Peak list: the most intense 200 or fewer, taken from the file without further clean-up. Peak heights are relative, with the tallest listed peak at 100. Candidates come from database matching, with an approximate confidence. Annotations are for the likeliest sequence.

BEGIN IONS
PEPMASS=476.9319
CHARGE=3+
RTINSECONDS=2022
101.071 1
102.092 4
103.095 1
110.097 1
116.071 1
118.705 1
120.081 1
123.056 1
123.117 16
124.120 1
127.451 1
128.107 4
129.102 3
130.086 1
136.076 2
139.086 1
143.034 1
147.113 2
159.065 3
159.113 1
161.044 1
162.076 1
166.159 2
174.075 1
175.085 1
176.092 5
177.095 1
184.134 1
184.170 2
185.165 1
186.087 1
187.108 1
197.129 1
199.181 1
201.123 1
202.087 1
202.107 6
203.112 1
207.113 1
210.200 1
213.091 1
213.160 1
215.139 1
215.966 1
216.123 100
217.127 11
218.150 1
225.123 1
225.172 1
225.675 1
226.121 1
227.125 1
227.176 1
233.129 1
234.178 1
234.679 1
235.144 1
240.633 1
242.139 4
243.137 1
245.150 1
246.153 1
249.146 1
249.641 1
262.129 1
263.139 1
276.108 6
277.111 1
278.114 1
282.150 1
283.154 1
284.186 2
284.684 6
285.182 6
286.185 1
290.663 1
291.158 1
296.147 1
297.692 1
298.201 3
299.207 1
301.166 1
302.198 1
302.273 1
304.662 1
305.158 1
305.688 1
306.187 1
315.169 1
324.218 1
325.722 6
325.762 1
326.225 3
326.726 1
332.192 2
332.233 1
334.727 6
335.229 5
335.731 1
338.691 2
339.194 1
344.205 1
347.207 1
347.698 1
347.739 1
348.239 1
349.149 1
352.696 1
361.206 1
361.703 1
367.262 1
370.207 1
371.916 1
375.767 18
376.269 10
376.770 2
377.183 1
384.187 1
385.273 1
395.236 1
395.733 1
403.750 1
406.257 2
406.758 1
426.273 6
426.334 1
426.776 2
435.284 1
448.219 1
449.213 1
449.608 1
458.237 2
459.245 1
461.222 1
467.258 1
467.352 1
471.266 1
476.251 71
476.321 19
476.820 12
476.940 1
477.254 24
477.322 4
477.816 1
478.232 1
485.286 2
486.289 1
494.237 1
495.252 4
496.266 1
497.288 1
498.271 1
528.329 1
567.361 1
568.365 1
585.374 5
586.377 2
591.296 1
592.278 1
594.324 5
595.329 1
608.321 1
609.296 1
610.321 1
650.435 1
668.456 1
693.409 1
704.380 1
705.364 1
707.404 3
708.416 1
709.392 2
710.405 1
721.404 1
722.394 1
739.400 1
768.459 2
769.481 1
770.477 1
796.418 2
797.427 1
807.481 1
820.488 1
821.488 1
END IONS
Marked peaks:
| m/z | ion |
|---|---|
| 101.071 | Imm-Q |
| 129.102 | y1-H2O |
| 130.086 | y1-NH3 |
| 136.076 | Imm-Y |
| 147.113 | y1 |
| 201.123 | y2-NH3 |
| 218.150 | y2 |
| 296.147 | b6-H2O++ |
| 305.158 | b6++ |
| 315.169 | y3-NH3 |
| 332.192 | y3 |
| 384.187 | b4 |
| 495.252 | y4 |
| 591.296 | b6-H2O |
| 592.278 | b6-NH3 |
| 594.324 | y5 |
| 595.329 | y5 M+1 |
| 609.296 | b6 |
| 704.380 | b7-H2O |
| 705.364 | b7-NH3 |
| 707.404 | y6 |
| 722.394 | b7 |
| 820.488 | y7 |
| 821.488 | y7 M+1 |
Best candidate: [Gln->pyro-Glu]-QGKSPQLLVYNAK
Conf.: fairly high, 90%
PTMs: cyclisation to pyroglutamate on the N-terminus | Elemental formula: C65H105N17O19 | Theoretical neutral mass: 1427.7773 Da | Share of listed intensity explained: 7% | Backbone bonds with an ion: 8 of 12 | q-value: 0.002 | Stretches of unproven order: Q1-S4, P5-Q6

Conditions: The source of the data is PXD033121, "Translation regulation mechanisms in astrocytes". Sample: Mus musculus. The digest was prepared with trypsin. The spectra come from Q Exactive HF, and fragmentation was by HCD.